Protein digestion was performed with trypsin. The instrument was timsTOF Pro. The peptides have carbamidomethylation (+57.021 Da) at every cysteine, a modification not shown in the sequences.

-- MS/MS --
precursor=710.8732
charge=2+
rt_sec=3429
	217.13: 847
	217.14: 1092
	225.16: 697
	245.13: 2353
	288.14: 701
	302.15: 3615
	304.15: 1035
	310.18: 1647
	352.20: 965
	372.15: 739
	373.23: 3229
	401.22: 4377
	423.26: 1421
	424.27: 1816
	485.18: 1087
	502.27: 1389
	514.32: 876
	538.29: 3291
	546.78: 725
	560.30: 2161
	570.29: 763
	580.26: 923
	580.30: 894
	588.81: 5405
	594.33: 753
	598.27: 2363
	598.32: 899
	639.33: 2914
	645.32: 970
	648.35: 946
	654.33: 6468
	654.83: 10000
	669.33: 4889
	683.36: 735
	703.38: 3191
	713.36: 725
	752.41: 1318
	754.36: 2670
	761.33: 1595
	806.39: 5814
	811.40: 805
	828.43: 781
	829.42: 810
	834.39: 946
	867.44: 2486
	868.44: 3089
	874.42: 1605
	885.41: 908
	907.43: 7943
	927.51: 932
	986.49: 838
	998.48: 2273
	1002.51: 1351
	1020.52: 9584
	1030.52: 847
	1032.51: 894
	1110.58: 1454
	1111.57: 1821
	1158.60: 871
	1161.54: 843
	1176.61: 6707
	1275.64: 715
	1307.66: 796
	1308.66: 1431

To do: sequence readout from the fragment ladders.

The precursor's neutral mass is 1419.732 Da, given m/z 710.8732 and charge 2+.

Series: y; read from: C-terminus; start: water plus a proton (19.018):
y2 310.18: +291.16 = a gap consistent with K + Y
y3 423.26: +113.08 = L/I
y4 538.29: +115.03 = D
y5 669.33: +131.04 = M
y6 806.39: +137.06 = H
y7 907.43: +101.04 = T
y8 1020.52: +113.09 = L/I
y ion 1176.61: +156.09 = a gap consistent with R, or G + V
y ion 1307.66: +131.05 = M
What is left from the last y ion to MH+: 113.08 = L/I

Starting from a proton (1.007), the b series reads from the N-terminus:
b2 245.13: +244.12 = a gap consistent with F + P, or L/I + M
b3 302.15: +57.02 = G
b4 401.22: +99.07 = V
b ion 752.41: +351.19 = a stretch of undetermined residues
b ion 998.48: +246.07 = a gap consistent with D + M
b ion 1111.57: +113.09 = L/I
Beyond the last b ion, up to the whole peptide (MH+, less water): 291.16 = a gap consistent with K + Y

Putting the steps together: LMGVLTHMDL{291.16}. This is not a full sequence. Mass does not tell L from I, so L stands for either.

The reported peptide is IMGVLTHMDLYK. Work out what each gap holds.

Gap 291.16 -> YK (291.158)
The peptide's calculated mass is 1419.725 Da.

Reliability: high, 99%
Interpreted peaks: 310.18 -> y2 | 423.26 -> y3 | 538.29 -> y4 | 669.33 -> y5 | 806.39 -> y6 | 907.43 -> y7 | 1020.52 -> y8 | 560.30 -> y9^2 | 1176.61 -> y10 | 588.81 -> y10^2 | 1307.66 -> y11 | 654.33 -> y11^2 | 245.13 -> b2 | 302.15 -> b3 | 401.22 -> b4 | 752.41 -> b7 | 998.48 -> b9 | 1111.57 -> b10 | 1002.51 -> y8-H2O | 1158.60 -> y10-H2O | 580.30 -> y10-NH3^2 | 645.32 -> y11-H2O^2 | 217.14 -> a2 | 373.23 -> a4 | 288.14 -> int(MGV) | 485.18 -> int(THMD) | 654.83 -> y11^2 M+1